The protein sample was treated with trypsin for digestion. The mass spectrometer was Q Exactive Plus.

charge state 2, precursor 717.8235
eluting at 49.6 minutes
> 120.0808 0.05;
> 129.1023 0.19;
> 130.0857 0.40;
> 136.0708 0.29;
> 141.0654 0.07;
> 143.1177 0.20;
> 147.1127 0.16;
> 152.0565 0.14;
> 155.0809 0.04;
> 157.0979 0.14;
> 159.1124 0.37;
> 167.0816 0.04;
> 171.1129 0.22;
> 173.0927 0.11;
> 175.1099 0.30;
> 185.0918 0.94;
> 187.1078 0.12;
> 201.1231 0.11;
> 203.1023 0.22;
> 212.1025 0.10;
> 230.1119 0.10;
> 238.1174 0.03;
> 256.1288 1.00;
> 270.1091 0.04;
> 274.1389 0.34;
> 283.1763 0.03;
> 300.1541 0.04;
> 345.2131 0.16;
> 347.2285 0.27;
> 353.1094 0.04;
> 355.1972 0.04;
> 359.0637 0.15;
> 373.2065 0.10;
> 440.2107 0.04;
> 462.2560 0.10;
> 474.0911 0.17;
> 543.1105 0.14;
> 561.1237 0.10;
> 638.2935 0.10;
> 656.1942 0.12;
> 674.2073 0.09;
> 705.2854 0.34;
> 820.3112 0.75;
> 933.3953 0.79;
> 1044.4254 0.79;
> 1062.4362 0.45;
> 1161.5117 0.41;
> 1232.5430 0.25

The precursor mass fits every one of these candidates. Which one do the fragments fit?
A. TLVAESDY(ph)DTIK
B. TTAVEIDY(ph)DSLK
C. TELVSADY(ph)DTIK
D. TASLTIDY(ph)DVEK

Option B.

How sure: almost certain, 99%
Ion assignments: y1 +K 147.1127; y3 +SL 347.2285; y4 +D 462.2560; y5 +Y(ph) 705.2854; y6 +D 820.3112; y7 +I 933.3953; y8 +E 1062.4362; y9 +V 1161.5117; y10 +A 1232.5430; b2 +TT 203.1023; b3 +A 274.1389; b4 +V 373.2065; y1-H2O 129.1023; y1-NH3 130.0857; y8-H2O 1044.4254; b2-H2O 185.0918; b3-H2O 256.1288; b4-H2O 355.1972; a2 175.1099; a4 345.2131; internal AV-CO 143.1177; internal TA-H2O 155.0809; internal AV 171.1129; internal TA 173.0927; internal SL 201.1231; internal AVE 300.1541; internal DY(ph) 359.0637; internal DY(ph)D 474.0911; internal DY(ph)DS 561.1237